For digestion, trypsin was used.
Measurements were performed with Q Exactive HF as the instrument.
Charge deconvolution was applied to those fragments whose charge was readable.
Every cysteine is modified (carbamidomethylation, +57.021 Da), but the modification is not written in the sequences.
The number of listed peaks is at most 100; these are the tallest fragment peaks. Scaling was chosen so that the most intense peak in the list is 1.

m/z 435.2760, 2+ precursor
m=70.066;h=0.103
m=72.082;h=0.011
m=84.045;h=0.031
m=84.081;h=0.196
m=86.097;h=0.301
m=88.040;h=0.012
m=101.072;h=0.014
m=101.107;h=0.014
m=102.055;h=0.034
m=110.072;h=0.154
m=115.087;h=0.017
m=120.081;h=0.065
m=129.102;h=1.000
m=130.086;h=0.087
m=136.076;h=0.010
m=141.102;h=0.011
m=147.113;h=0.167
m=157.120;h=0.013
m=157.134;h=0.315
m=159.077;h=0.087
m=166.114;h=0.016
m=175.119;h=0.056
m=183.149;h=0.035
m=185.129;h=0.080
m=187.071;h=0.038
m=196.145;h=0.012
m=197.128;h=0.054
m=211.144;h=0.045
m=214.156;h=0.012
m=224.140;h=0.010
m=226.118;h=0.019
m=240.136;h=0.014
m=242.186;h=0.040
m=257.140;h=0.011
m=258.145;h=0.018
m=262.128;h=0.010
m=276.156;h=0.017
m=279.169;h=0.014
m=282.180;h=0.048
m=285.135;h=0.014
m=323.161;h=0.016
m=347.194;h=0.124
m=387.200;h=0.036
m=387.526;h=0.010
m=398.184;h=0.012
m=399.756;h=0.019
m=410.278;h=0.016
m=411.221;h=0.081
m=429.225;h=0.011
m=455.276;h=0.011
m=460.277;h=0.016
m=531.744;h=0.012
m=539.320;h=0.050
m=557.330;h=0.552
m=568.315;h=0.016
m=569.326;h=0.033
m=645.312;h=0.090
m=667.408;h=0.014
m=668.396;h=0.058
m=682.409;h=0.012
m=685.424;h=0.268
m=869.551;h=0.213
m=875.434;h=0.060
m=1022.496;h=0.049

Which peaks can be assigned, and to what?
147.113 = y1 +K; 276.156 = y2 +E; 347.194 = y3 +A; 460.277 = y4 +I; 557.330 = y5 +P; 279.169 = y5++; 685.424 = y6 +K; 399.756 = y7++ +L; 185.129 = b2 +AL; 410.278 = b4 +KP; 129.102 = y1-H2O; 130.086 = y1-NH3; 258.145 = y2-H2O; 539.320 = y5-H2O; 667.408 = y6-H2O; 668.396 = y6-NH3; 197.128 = b4-NH3++; 157.134 = a2; 869.551 = prec; 183.149 = PI-CO internal; 211.144 = PI internal; 242.186 = LK internal; 282.180 = PIA internal; 411.221 = PIAE internal; 70.066 = P immonium; 84.045 = E-H2O immonium; 84.081 = K-NH3 immonium; 86.097 = L/I immonium; 101.107 = K immonium; 102.055 = E immonium

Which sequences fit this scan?
ALKPIAEK (almost certain)

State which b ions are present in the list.
b2 and b4.

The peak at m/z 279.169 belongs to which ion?
m/z 279.169 is assigned as y5++, that is, the last 5 residues (PIAEK), charge 2+.

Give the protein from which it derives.
Protein disulfide-isomerase (VDGE_03047, A0A444RQ49), residues 325 to 332; number of other genes with the same peptide: 1.

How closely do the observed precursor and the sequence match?
Against the calculated m/z of 435.2764, the error is -0.9 ppm.